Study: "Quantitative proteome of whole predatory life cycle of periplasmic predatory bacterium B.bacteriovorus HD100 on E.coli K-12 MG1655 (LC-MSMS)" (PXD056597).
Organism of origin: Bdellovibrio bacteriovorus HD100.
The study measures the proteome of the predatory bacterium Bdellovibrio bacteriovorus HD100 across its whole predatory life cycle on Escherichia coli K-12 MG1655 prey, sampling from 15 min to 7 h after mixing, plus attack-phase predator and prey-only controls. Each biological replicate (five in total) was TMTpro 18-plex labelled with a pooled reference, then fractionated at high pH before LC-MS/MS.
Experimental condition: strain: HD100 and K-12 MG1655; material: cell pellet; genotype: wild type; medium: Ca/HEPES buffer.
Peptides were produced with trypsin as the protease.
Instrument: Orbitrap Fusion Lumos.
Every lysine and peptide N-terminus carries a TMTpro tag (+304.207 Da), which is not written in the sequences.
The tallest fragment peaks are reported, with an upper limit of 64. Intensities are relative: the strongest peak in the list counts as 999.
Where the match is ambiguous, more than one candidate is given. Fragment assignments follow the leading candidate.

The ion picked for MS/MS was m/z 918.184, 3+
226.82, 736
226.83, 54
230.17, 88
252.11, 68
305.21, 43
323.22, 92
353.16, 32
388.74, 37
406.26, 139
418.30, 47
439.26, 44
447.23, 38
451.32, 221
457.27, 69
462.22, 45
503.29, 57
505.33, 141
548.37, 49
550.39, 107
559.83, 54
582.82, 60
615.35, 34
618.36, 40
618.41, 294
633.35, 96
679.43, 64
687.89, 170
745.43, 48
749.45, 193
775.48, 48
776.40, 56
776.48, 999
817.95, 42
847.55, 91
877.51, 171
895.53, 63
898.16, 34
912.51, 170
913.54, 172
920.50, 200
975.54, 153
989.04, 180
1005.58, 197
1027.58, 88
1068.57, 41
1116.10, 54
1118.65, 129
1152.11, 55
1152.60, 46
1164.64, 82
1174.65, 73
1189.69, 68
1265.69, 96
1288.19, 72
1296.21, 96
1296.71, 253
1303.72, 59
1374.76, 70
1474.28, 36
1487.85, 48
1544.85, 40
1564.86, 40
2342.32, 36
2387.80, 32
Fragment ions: y1 +K 451.32 | y2 +V 550.39 | y3 +E 679.43 | y4 +P 776.48 | y4++ 388.74 | y5 +H 913.54 | y5++ 457.27 | y6 +N 1027.58 | y7 +H 1164.64 | y7++ 582.82 | y8 +T 1265.69 | y8++ 633.35 | y12++ 817.95 | b1 +T 406.26 | b2 +V 505.33 | b3 +L 618.41 | b4 +M 749.45 | b5 +Q 877.51 | b6 +Q 1005.58 | b7 +I 1118.65 | b8 +A 1189.69 | b9 +N 1303.72 | b10 +A 1374.76 | b11 +I 1487.85 | b14++ +THN 920.50 | b15++ +H 989.04 | y5-H2O 895.53 | y17-NH3++ 1116.10 | precursor-NH3+++ 912.51 | int(HN) 252.11 | int(THN) 353.16 | tag ion 305.21
Sequence: TVLMQQIANAITHNHPEVK (confident)
Modified residues: only the fixed ones
Elemental formula: C109[13C]14H204N30[15N]4O34S
Calculated mass: 2751.5351 Da
Backbone bonds with an ion: 18 of 18
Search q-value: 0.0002
Taxon: Bdellovibrio bacteriovorus
Measured neutral mass: 2751.530 Da